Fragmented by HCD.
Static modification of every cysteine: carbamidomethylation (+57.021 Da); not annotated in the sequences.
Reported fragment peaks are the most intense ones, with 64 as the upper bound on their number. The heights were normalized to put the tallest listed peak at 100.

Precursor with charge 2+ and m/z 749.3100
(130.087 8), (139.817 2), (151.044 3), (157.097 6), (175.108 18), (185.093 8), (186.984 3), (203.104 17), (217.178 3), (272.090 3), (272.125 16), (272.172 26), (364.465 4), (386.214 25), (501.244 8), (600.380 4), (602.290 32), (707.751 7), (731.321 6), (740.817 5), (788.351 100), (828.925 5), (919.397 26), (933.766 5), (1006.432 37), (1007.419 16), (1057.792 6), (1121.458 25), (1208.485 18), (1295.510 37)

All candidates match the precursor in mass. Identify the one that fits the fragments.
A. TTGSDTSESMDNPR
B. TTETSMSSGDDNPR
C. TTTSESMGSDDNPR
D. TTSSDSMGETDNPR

Option D, TTSSDSMGETDNPR.

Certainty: 0.99
Matched peaks: 175.108 a2, 185.093 b2-H2O, 203.104 b2, 272.125 b3-H2O, 272.172 y2, 386.214 y3, 501.244 y4, 602.290 y5, 731.321 y6, 788.351 y7, 919.397 y8, 1006.432 y9, 1121.458 y10, 1208.485 y11, 1295.510 y12